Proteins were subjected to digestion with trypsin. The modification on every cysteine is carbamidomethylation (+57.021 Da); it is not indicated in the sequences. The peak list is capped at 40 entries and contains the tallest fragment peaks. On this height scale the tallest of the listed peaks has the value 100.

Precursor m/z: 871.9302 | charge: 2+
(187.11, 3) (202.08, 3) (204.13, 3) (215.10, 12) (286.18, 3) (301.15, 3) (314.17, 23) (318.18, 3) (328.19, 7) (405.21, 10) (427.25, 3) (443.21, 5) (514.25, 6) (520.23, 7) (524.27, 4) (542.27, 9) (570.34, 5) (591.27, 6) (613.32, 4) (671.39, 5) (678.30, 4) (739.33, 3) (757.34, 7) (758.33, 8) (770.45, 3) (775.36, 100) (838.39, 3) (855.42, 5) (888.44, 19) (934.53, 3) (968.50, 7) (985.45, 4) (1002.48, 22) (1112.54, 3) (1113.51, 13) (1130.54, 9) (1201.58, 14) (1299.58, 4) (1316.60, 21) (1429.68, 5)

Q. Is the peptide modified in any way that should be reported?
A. The answer is no.

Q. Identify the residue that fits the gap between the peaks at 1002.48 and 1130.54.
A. The difference is 128.06, which corresponds to glutamine (Q), residue mass 128.06.

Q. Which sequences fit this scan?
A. VDVLDAQNLPSADSNGK (0.99)

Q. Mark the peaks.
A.
204.13,y2 +GK
318.18,y3 +N
405.21,y4 +S
520.23,y5 +D
591.27,y6 +A
678.30,y7 +S
775.36,y8 +P
888.44,y9 +L
1002.48,y10 +N
1130.54,y11 +Q
1201.58,y12 +A
1316.60,y13 +D
1429.68,y14 +L
215.10,b2 +VD
314.17,b3 +V
427.25,b4 +L
613.32,b6 +DA
855.42,b8 +QN
968.50,b9 +L
301.15,y3-NH3
757.34,y8-H2O
758.33,y8-NH3
985.45,y10-NH3
1112.54,y11-H2O
1113.51,y11-NH3
1299.58,y13-NH3
524.27,b5-H2O
838.39,b8-NH3
187.11,a2
286.18,a3
202.08,SN internal
328.19,DVL internal
443.21,DVLD internal

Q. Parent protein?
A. Tricalbin (SMACR_02980, A0A8S8ZX74), residues 1080 to 1096.

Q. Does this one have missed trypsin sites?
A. None were missed.